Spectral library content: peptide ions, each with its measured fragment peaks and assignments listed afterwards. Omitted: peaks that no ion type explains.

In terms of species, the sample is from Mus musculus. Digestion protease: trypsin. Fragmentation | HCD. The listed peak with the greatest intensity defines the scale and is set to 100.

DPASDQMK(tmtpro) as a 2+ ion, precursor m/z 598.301
141.066=1.4 internal AS-H2O
141.102=13.8 internal PA-CO
159.076=4.1 internal AS
169.097=17.0 internal PA
175.071=2.4 internal SD-CO
185.092=73.6 a(2)
195.076=4.0 b(2)-H2O
203.066=5.1 internal SD
213.087=99.0 b(2)
244.093=6.8 internal DQ
256.092=3.7 internal ASD-H2O
256.129=13.4 a(3)
266.113=31.7 b(3)-H2O
274.103=1.8 internal ASD
284.124=70.9 b(3)
305.213=7.7 tag ion
313.114=2.5 internal SDQ-H2O
331.125=5.5 internal SDQ
343.161=4.0 a(4)
353.145=16.6 b(4)-H2O
371.156=28.3 b(4)
402.162=2.5 internal ASDQ
404.714=1.5 y(4)-NH3²⁺
447.738=1.3 y(5)-H2O²⁺
451.321=100.0 y(1)
468.172=12.9 b(5)-H2O
486.183=12.7 b(5)
499.214=3.0 internal PASDQ
531.783=4.0 y(7)-H2O²⁺
540.788=8.2 y(7)²⁺
582.362=82.9 y(2)
596.232=3.0 b(6)-H2O
614.241=12.5 b(6)
692.409=6.4 y(3)-H2O
693.393=38.2 y(3)-NH3
710.420=38.1 y(3)
745.282=1.9 b(7)
807.437=2.6 y(4)-H2O
808.419=3.4 y(4)-NH3
825.447=45.3 y(4)
894.469=7.0 y(5)-H2O
895.452=5.8 y(5)-NH3
912.479=60.7 y(5)
965.507=2.9 y(6)-H2O
966.494=2.4 y(6)-NH3
983.517=23.4 y(6)
Posterior probability: 99%

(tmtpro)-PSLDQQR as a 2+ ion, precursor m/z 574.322
112.087=6.0 immonium R-NH3
158.092=7.3 y(1)-NH3
175.119=40.7 y(1)
286.151=7.3 y(2)-NH3
303.177=6.1 y(2)
305.215=12.7 tag ion
413.226=8.5 y(3)-H2O
414.210=8.3 y(3)-NH3
431.236=100.0 y(3)
489.299=17.5 b(2)
546.262=6.3 y(4)
565.317=7.4 precursor-H2O²⁺
602.384=18.6 b(3)
659.347=5.8 y(5)
717.410=57.8 b(4)
845.469=12.7 b(5)
Posterior probability: 99%

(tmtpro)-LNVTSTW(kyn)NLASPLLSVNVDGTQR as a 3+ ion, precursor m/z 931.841
157.097=4.5 internal SP-CO
159.076=5.7 internal AS
175.119=15.2 y(1)
183.149=27.7 internal PL-CO
185.092=11.5 internal SP
201.124=4.6 internal VT
211.144=20.6 internal PL
228.134=6.9 internal NL
230.114=42.7 internal TQ
238.119=6.9 internal ASP-H2O
256.129=14.0 internal ASP
280.166=5.6 internal SPL-H2O
292.129=11.0 internal TW(kyn)
298.176=10.5 internal SPL
305.125=5.1 internal W(kyn)N
305.215=7.1 tag ion
324.228=8.6 internal PLL
379.161=4.6 internal STW(kyn)
411.260=6.2 internal SPLL
418.299=19.9 b(1)
461.246=76.0 y(4)
532.343=37.1 b(2)
576.274=17.0 y(5)
603.416=7.9 a(3)
631.411=59.5 b(3)
675.342=9.8 y(6)
714.447=4.9 b(4)-H2O
732.459=72.5 b(4)
772.357=5.6 y(7)-NH3
789.384=40.1 y(7)
801.480=16.6 b(5)-H2O
819.491=33.5 b(5)
888.453=24.1 y(8)
902.528=15.4 b(6)-H2O
920.538=24.9 b(6)
975.485=71.6 y(9)
1088.570=39.2 y(10)
1110.617=10.7 b(7)
1201.650=10.8 y(11)
1224.655=22.0 b(8)
1281.686=5.4 y(12)-NH3
1298.707=100.0 y(12)
1337.743=6.3 b(9)
1338.747=7.2 b(9) isotope
1385.738=47.4 y(13)
1408.784=9.2 b(10)
1456.775=29.7 y(14)
1495.813=6.9 b(11)
1569.869=5.2 y(15)
Posterior probability: 90%